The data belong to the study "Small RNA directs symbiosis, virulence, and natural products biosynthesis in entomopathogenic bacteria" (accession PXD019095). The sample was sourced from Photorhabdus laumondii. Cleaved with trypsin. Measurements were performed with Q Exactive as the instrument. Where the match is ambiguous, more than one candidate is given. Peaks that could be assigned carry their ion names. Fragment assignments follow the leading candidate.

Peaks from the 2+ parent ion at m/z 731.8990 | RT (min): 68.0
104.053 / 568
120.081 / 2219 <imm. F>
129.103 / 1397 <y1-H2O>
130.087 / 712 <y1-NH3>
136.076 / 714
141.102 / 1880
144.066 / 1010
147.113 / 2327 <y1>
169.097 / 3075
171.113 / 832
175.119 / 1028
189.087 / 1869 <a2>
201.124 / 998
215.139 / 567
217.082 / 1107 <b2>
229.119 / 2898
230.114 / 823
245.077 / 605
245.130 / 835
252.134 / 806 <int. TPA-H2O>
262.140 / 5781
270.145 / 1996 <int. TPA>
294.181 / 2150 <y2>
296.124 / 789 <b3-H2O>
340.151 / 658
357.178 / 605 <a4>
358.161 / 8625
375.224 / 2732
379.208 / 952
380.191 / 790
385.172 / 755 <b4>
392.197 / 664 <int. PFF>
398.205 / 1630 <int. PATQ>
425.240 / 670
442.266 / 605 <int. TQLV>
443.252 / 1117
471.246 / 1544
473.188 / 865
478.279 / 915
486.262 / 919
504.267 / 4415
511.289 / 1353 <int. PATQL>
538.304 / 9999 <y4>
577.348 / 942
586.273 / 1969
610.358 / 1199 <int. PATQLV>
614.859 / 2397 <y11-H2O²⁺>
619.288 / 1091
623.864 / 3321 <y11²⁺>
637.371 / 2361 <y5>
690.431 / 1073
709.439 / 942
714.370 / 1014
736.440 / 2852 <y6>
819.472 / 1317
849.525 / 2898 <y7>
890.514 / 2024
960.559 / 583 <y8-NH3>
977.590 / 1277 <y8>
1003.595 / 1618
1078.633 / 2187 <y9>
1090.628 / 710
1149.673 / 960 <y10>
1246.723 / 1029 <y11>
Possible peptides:
* DTPATQLVVPFFK | firm, 99%
Chemical formula: C70H107N15O19
Error: -2.3 ppm
Cleavages seen: 10 of 12
Taxon: Photorhabdus laumondii
Order not fixed by the main ion series: D1-T2, P10-F11